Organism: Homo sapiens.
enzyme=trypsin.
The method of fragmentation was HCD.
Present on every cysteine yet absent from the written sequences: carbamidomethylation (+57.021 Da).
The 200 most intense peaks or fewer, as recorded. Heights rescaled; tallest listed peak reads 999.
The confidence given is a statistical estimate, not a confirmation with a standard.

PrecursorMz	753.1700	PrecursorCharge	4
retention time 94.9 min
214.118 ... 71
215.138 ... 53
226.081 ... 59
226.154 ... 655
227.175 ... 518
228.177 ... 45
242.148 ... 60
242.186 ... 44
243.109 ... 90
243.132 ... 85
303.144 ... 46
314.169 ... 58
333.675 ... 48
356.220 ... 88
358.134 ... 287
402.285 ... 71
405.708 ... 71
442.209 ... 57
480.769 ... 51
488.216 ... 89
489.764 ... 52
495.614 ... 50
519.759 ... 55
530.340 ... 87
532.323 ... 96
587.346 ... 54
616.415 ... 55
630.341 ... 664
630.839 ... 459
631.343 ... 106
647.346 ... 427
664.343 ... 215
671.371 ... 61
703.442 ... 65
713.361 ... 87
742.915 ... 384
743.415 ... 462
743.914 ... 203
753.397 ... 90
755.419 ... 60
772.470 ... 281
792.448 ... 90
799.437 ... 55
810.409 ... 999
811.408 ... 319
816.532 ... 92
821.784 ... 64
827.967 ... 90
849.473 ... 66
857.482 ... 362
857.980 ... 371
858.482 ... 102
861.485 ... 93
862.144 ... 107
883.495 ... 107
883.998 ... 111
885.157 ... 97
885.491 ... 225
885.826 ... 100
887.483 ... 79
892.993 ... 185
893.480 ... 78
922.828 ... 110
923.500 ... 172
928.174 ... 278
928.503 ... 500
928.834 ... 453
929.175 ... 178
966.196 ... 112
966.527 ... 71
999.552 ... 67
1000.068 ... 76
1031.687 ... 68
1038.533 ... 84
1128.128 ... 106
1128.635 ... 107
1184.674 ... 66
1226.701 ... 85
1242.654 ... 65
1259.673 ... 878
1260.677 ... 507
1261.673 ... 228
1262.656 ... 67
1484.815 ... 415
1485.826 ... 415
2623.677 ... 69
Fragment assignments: 402.285: y3 +VKR, 530.340: y4 +Q, 772.470: y6 +LE, 887.483: y7 +D, 1259.673: y11, 630.341: y11++, 1484.815: y13 +PK, 742.915: y13++, 495.614: y13+++, 792.448: y14++ +V, 827.967: y15++ +A, 999.552: y18++ +TLQ(deam), 1128.128: y20++ +KE, 1184.674: y21++ +L, 885.491: y24+++ +ASQ, 966.196: y26+++ +LE, 227.175: b2 +IL, 356.220: b3 +E, 755.419: b7, 1226.701: b11, 1242.654: y11-NH3, 883.495: y16-H2O++, 215.138: internal TL, 226.154: internal PK, 242.148: internal QL, 242.186: internal LK, 243.132: internal LE, 314.169: internal LEA, 488.216: internal PGAFD, 228.177: b2 isotope, 630.839: y11++ isotope, 631.343: y11++ 2nd isotope, 743.415: y13++ isotope, 743.914: y13++ 2nd isotope, 883.998: y16-H2O++ isotope, 885.826: y24+++ isotope, 966.527: y26+++ isotope, 1128.635: y20++ isotope, 1260.677: y11 isotope, 1261.673: y11 2nd isotope, 1485.826: y13 isotope
Best hit: ILEASQLKETLQ(deam)AVPKPGAFDLEQVKR (0.98)
Monoisotopic mass: 3008.6546 Da
Explained intensity: 54%
Organism: Homo sapiens
Order not shown by the fragments: A4-Q6, K8-E9, T10-L11, P15-K16, P17-F20, L22-E23, V25-R27